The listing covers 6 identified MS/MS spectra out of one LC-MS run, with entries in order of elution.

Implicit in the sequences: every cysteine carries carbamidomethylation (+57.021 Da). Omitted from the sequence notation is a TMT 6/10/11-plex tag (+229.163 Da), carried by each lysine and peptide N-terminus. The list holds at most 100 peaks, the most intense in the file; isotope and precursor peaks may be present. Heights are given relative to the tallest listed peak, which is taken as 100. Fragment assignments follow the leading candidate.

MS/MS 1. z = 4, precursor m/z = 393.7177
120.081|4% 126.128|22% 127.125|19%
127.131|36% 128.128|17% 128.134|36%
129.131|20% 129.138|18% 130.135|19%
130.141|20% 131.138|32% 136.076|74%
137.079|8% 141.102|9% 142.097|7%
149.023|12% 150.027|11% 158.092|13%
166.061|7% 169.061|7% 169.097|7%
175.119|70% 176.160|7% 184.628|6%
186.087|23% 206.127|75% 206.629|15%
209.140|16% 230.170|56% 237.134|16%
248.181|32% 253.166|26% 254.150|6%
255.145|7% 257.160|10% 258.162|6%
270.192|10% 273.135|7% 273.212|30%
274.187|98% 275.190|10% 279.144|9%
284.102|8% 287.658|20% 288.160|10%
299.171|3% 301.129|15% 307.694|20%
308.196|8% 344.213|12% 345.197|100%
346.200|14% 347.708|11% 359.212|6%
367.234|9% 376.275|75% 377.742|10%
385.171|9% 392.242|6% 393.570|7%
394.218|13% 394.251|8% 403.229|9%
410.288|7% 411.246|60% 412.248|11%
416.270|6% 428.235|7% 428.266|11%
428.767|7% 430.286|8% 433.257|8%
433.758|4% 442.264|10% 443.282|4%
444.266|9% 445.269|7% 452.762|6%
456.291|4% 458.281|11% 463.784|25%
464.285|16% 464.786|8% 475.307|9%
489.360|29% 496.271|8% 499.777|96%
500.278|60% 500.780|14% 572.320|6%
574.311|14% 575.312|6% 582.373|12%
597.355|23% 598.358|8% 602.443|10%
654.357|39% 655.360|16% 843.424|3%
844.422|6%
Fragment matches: b1 = 345.197; y2 = 274.187; b7++ = 499.777; y3++ = 206.127; imm. Y = 136.076; y1 = 175.119; y3 = 411.246; b7++ 13C = 500.278; cleaved tag = 230.170; tag reporter = 127.131; tag reporter = 128.134; tag reporter = 131.138; b3-NH3 = 597.355; tag reporter = 126.128; b3++ = 307.694; tag reporter = 129.131; y4++ = 287.658; tag reporter = 130.141; tag reporter = 130.135; tag reporter = 127.125; tag reporter = 129.138; tag reporter = 128.128; int(HV-CO) = 209.140; int(HV) = 237.134; y3++ 13C = 206.629; int(YH) = 301.129; b1 13C = 346.200; y4 = 574.311; b7++ 13C2 = 500.780; y1-NH3 = 158.092; y3 13C = 412.248; b2 = 458.281; b4-NH3++ = 347.708; y2-NH3 = 257.160; y2 13C = 275.190; int(LR) = 270.192; b6++ = 442.264; y4++ 13C = 288.160; int(PATD) = 385.171; y4-NH3++ = 279.144; int(PA-CO) = 141.102; b3-NH3 13C = 598.358; b6-H2O++ = 433.257; a2 = 430.286; b3++ 13C = 308.196; imm. Y 13C = 137.079; int(PA) = 169.097; int(YH-CO) = 273.135; y4 13C = 575.312; b6-H2O++ 13C = 433.758
Leading candidate: DLRPATDYHVR
Match probability: 99%

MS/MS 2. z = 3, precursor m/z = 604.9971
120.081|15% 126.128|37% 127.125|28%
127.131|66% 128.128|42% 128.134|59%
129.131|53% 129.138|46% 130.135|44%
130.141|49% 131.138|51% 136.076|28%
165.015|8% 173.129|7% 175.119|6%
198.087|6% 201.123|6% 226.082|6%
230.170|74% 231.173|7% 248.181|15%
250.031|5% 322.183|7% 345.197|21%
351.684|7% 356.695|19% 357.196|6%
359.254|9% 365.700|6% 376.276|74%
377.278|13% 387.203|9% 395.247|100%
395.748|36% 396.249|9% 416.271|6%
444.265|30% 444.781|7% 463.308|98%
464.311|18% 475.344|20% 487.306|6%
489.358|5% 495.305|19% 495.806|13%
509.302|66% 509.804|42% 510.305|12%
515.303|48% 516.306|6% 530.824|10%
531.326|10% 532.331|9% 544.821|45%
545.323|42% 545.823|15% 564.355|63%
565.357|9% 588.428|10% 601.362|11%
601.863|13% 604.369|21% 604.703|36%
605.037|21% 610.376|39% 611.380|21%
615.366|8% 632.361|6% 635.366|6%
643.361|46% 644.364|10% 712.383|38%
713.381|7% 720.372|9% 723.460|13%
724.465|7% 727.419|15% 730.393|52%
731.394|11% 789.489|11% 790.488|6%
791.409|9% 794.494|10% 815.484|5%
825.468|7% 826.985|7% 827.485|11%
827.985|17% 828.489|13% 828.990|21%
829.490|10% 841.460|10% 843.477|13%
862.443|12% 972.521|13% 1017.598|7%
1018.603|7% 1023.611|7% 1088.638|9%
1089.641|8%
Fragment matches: y2 = 463.308; y1 = 376.276; cleaved tag = 230.170; tag reporter = 127.131; y3 = 564.355; tag reporter = 128.134; tag reporter = 129.131; b5 = 730.393; tag reporter = 131.138; tag reporter = 130.141; b3 = 515.303; tag reporter = 129.138; b4 = 643.361; tag reporter = 130.135; tag reporter = 128.128; b5-H2O = 712.383; tag reporter = 126.128; b2 = 444.265; tag reporter = 127.125; imm. Y = 136.076; b1 = 345.197; y2 13C = 464.311; y4 = 727.419; b6 = 843.477; b7 = 972.521; y1 13C = 377.278; b5 13C = 731.394; y5 = 841.460; b4 13C = 644.364; y3 13C = 565.357; a4 = 615.366; cleaved tag 13C = 231.173; int(SL-CO) = 173.129; b5-H2O 13C = 713.381; b6-H2O = 825.468; b3 13C = 516.306; a3 = 487.306; int(SL) = 201.123; a2 = 416.271; a6 = 815.484
Leading candidate: DVAQSLENYTSK
Match probability: 99%
Likely also present: KSDVEAIFSK/3 at m/z 604.37, with y3 = 610.376; y4 = 723.460; b3 = 789.489; y5 = 794.494; b5 = 1017.598; b6 = 1088.638

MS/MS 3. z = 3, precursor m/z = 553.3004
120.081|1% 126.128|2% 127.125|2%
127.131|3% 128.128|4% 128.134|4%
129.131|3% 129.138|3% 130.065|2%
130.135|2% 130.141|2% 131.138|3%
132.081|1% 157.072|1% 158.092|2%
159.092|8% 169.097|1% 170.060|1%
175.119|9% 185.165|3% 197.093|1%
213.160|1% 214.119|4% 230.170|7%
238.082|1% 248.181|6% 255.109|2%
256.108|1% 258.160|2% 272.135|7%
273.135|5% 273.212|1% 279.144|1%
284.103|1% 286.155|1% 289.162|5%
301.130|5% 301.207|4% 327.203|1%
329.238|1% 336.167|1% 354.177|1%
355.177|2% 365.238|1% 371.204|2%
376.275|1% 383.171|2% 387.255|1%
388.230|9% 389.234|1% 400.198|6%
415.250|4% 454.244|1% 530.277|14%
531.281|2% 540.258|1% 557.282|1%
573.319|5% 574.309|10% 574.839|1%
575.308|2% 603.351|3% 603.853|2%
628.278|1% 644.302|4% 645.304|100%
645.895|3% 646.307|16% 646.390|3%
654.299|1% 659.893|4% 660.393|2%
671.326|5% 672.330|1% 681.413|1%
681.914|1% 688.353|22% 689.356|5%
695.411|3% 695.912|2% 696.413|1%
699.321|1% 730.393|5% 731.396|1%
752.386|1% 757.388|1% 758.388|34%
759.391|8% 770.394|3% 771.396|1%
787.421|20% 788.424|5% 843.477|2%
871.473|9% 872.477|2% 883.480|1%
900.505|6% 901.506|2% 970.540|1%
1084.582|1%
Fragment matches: b4 = 645.304; b5 = 758.388; y5 = 688.353; y6 = 787.421; b4 13C = 646.307; b3 = 530.277; y4 = 574.309; y1 = 175.119; b6 = 871.473; y3 = 388.230; imm. W = 159.092; b5 13C = 759.391; cleaved tag = 230.170; y2-NH3 = 272.135; y7 = 900.505; int(VNW) = 400.198; y6 13C = 788.424; int(NW-CO) = 273.135; y5-NH3 = 671.326; a5 = 730.393; y2 = 289.162; int(NW) = 301.130; y5 13C = 689.356; tag reporter = 128.128; int(VN) = 214.119; tag reporter = 128.134; b1 = 301.207; b2 = 415.250; tag reporter = 127.131; y6-NH3 = 770.394; int(IV-CO) = 185.165; tag reporter = 129.138; tag reporter = 129.131; tag reporter = 131.138; y3-NH3 = 371.204; b6 13C = 872.477; y7 13C = 901.506; tag reporter = 127.125; a6 = 843.477; tag reporter = 130.141; tag reporter = 130.135; y4 13C = 575.308; y1-NH3 = 158.092; tag reporter = 126.128; b3 13C = 531.281; int(WV-CO) = 258.160; a1 = 273.212; y4-NH3 = 557.282; int(IVN) = 327.203; y3 13C = 389.234; y5-NH3 13C = 672.330; int(IV) = 213.160; b4-NH3 = 628.278; a5 13C = 731.396; b8 = 1084.582; y7-NH3 = 883.480; y6-NH3 13C = 771.396; int(WV) = 286.155; b7 = 970.540; y5-NH3++ = 336.167; a2 = 387.255; y4-NH3++ = 279.144
Leading candidate: ANDDIIVNWVNR
Match probability: 99%

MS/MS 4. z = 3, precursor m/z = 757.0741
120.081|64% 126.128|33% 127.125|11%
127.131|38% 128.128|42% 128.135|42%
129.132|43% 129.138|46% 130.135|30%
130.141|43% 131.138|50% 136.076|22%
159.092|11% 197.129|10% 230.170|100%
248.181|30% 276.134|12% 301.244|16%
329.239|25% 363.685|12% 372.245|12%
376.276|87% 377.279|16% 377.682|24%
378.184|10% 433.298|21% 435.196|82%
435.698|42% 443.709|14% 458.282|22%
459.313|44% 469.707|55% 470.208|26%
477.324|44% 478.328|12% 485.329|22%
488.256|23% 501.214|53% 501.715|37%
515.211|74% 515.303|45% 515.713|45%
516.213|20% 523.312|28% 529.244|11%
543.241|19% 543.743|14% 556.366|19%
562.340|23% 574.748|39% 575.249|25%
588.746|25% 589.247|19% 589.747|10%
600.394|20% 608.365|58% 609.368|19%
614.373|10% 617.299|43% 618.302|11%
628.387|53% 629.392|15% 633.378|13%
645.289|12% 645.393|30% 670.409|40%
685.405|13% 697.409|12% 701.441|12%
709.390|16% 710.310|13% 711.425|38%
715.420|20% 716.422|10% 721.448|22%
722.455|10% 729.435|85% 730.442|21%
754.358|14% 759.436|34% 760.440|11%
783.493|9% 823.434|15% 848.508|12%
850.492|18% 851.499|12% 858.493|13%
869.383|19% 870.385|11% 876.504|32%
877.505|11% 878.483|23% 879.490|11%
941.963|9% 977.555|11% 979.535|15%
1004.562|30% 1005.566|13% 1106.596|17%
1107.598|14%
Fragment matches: cleaved tag = 230.170; y1 = 376.276; b5 = 729.435; imm. F = 120.081; b4 = 628.387; tag reporter = 131.138; tag reporter = 129.138; b3 = 515.303; y2-CH4SO = 459.313; tag reporter = 129.132; tag reporter = 130.141; tag reporter = 128.135; tag reporter = 128.128; tag reporter = 127.131; b5-H2O = 711.425; y4-CH4SO = 759.436; tag reporter = 126.128; b6 = 876.504; y3-CH4SO = 645.393; b7 = 1004.562; tag reporter = 130.135; y2 = 523.312; b1 = 329.239; b2 = 458.282; b5 13C = 730.442; a4 = 600.394; a1 = 301.244; y3 = 709.390; y1 13C = 377.279; b4 13C = 629.392; y4 = 823.434; b7 13C = 1005.566; b6-H2O = 858.493; a6 = 848.508; a5 = 701.441; y4-CH4SO 13C = 760.440; tag reporter = 127.125; imm. W = 159.092; b6 13C = 877.505
Leading candidate: VEGLTFQQNSLNWM[+15.9949]K
Match probability: 99%

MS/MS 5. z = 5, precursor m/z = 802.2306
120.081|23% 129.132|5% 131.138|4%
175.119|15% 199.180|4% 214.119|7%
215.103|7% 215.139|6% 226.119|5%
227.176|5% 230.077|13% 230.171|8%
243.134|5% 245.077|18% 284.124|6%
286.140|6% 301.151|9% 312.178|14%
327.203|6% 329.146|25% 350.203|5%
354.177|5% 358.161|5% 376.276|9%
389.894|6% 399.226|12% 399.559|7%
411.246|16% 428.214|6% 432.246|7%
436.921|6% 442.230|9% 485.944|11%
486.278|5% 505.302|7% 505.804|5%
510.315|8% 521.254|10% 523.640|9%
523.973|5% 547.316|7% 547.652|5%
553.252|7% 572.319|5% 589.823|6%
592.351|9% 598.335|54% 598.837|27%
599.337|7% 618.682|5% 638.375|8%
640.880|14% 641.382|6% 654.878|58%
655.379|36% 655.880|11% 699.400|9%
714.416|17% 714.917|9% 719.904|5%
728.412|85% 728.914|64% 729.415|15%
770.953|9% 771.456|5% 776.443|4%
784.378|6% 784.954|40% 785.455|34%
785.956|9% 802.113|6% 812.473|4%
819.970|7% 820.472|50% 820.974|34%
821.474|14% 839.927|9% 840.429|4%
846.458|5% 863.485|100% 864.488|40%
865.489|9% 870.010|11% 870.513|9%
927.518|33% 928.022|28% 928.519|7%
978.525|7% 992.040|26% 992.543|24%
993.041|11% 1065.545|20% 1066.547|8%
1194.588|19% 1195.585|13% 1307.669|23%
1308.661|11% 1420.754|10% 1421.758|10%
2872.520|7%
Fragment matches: y7 = 863.485; y7 13C = 864.488; int(VDGG) = 329.146; y11 = 1307.669; imm. F = 120.081; y9 = 1065.545; y10 = 1194.588; y3 = 411.246; y1 = 175.119; y2 = 312.178; int(DGG) = 230.077; y10 13C = 1195.585; int(LAVD) = 399.226; y12 13C = 1421.758; y12 = 1420.754; y7 13C2 = 865.489; y5 = 638.375; y9 13C = 1066.547; y4 = 510.315; cleaved tag = 230.171; y7++ = 432.246; int(GGV) = 214.119; int(AVD) = 286.140; int(QVV) = 327.203; y7-NH3 = 846.458; int(PQQ) = 354.177; int(DEI) = 358.161; tag reporter = 129.132; tag reporter = 131.138
Leading candidate: RALLENM[+15.9949]EGLFLAVDEIVDGGVILESDPQQVVHR
Match probability: 90%

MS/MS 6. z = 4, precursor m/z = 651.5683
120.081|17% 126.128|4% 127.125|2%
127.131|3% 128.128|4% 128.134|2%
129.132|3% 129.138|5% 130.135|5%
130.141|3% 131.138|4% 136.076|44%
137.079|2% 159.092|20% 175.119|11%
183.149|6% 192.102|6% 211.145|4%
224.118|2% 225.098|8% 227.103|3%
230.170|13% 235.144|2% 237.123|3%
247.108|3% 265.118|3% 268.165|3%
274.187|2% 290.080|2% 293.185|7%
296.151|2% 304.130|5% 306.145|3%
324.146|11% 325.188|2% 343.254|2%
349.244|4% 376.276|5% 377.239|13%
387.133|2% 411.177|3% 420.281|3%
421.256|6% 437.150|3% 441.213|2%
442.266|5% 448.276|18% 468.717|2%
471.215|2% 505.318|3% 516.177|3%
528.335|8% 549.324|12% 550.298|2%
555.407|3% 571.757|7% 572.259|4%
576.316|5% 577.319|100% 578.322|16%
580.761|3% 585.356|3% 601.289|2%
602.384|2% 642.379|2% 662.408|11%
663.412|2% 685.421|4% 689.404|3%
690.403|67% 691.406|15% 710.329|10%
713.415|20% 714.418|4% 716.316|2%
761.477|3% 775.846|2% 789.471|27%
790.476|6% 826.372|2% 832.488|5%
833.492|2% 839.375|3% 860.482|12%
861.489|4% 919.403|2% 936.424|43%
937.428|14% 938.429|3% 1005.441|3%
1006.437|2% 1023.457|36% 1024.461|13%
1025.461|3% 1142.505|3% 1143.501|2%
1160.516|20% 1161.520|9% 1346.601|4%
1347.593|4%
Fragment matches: b3 = 577.319; b4 = 690.403; imm. Y = 136.076; y7 = 936.424; y8 = 1023.457; b5 = 789.471; imm. W = 159.092; y9 = 1160.516; b2 = 448.276; imm. F = 120.081; b3 13C = 578.322; b4 13C = 691.406; y7 13C = 937.428; cleaved tag = 230.170; y8 13C = 1024.461; b1 = 377.239; a3 = 549.324; y1 = 175.119; int(WH) = 324.146; a4 = 662.408; y5 = 710.329; y9 13C = 1161.520; int(HS) = 225.098; y9-H2O++ = 571.757; y3 = 421.256; b5 13C = 790.476; tag reporter = 130.135; tag reporter = 129.138; y10 = 1346.601; tag reporter = 126.128; y9-H2O++ 13C = 572.259; tag reporter = 128.128; tag reporter = 131.138; a1 = 349.244; a2 = 420.281; a5 = 761.477; y8 13C2 = 1025.461; int(YT-CO) = 237.123; int(YT) = 265.118; y6 = 839.375; int(YT-H2O) = 247.108; tag reporter = 127.131; tag reporter = 129.132; y8-H2O = 1005.441; int(CEF) = 437.150; int(PE) = 227.103; int(PECE) = 516.177; y7 13C2 = 938.429; y9-H2O = 1142.505; int(TGF) = 306.145; tag reporter = 130.141; int(WHS) = 411.177; y9++ = 580.761; imm. Y 13C = 137.079; a4 13C = 663.412; y9-H2O 13C = 1143.501; y7-NH3 = 919.403; y12++ = 775.846; y4 = 550.298; int(WH-CO) = 296.151; int(PEC) = 387.133; tag reporter = 128.134; int(EC) = 290.080; y7++ = 468.717; y2 = 274.187; y8-H2O 13C = 1006.437; y13++ = 826.372; int(FWH) = 471.215; tag reporter = 127.125
Leading candidate: FAELVYTGFWHSPECEFVR
Match probability: 99%

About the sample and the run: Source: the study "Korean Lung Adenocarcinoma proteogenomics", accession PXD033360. This sample is of Homo sapiens origin. enzyme=trypsin. Fragment spectra were generated by HCD and measured on Q Exactive.